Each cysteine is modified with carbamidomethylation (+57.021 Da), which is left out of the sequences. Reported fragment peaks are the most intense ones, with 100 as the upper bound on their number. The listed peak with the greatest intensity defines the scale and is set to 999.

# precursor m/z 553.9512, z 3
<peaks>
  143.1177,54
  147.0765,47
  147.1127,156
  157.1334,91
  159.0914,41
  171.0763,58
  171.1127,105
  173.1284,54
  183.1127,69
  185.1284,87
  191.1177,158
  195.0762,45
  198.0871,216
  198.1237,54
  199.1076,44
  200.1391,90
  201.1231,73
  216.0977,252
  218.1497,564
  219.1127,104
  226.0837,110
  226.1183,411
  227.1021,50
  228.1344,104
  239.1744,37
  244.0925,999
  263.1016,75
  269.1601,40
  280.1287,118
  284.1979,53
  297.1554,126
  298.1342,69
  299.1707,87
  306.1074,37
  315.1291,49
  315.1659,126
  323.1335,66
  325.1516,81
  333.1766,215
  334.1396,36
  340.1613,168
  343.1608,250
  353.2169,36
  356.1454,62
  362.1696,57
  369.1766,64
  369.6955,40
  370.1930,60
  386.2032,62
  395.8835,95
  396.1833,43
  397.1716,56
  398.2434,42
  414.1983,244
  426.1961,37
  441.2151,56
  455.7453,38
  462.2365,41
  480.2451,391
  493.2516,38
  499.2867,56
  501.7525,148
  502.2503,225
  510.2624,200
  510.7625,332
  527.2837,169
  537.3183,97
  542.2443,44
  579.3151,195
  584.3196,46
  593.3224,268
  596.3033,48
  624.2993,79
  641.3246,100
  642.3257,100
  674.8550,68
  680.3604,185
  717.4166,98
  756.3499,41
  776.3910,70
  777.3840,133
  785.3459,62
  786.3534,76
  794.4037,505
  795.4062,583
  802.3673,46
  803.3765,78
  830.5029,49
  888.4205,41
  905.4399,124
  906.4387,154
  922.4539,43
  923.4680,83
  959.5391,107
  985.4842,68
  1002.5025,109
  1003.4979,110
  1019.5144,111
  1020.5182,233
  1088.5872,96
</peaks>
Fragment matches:
mz,ion
147.1127,y1 +K
218.1497,y2 +A
333.1766,y3 +D
480.2451,y4 +F
579.3151,y5 +V
680.3604,y6 +T
794.4037,y7 +N
922.4539,y8 +Q
1019.5144,y9 +P
510.2624,y9^2
244.0925,b2 +NQ[Deamidated]
343.1608,b3 +V
414.1983,b4 +A
527.2837,b5 +L
641.3246,b6 +N
200.1391,y2-H2O
201.1231,y2-NH3
462.2365,y4-H2O
776.3910,y7-H2O
777.3840,y7-NH3
905.4399,y8-NH3
501.7525,y9-NH3^2
226.0837,b2-H2O
325.1516,b3-H2O
396.1833,b4-H2O
397.1716,b4-NH3
624.2993,b6-NH3
216.0977,a2
315.1659,a3
386.2032,a4
499.2867,a5
143.1177,internal VA-CO
157.1334,internal AL-CO
171.1127,internal VA
185.1284,internal AL
198.1237,internal PQ-CO
226.1183,internal PQ
228.1344,internal LN
263.1016,internal FD
284.1979,internal VAL
299.1707,internal ALN
334.1396,internal FDA
340.1613,internal NPQ
362.1696,internal VFD
398.2434,internal VALN
441.2151,internal PQNT
Assignment: NQ[Deamidated]VALNPQNTVFDAK (confidence 0.65); or N[Deamidated]QVALNPQNTVFDAK (confidence 0.35)
Measured neutral mass: 1658.832 Da

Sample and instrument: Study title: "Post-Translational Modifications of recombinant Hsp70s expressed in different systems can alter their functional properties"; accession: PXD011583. Sample conditions: extract: in-gel trypsin digest. Tandem mass spectra were obtained on Q Exactive.